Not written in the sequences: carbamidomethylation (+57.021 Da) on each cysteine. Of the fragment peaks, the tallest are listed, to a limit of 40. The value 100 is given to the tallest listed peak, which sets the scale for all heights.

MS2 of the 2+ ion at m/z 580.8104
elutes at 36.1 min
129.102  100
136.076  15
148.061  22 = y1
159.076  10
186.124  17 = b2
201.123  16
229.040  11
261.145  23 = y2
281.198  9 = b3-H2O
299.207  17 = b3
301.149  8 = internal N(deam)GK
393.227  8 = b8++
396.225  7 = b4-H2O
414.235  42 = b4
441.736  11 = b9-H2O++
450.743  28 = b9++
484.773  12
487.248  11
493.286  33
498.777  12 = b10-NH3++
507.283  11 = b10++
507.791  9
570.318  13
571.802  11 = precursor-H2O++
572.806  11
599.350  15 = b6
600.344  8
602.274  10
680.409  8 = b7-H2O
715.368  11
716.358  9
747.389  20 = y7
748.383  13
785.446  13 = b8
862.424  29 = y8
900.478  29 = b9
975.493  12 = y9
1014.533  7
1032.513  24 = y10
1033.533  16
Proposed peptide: KGLN(deam)GKVSDLE (prob. 99%)
Modified residues: deamidation on N4
Mass error: -1.9 ppm
Intensity explained: 54%
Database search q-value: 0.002
From protein: Spectrin alpha chain, non-erythrocytic 1 (SPTAN1, Q13813)
Protein positions: 1952-1962
Observed mass: 1159.606 Da
Order not fixed by the main ion series: G5-K6, V7-S8

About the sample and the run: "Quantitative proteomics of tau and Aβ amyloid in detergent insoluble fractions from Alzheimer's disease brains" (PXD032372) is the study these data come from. The material is from Homo sapiens. Sample conditions: material: frontal cortex; clinical group: Alzheimer's disease. Enzyme: Lys-N. Note that the data were acquired on Orbitrap Eclipse with HCD fragmentation.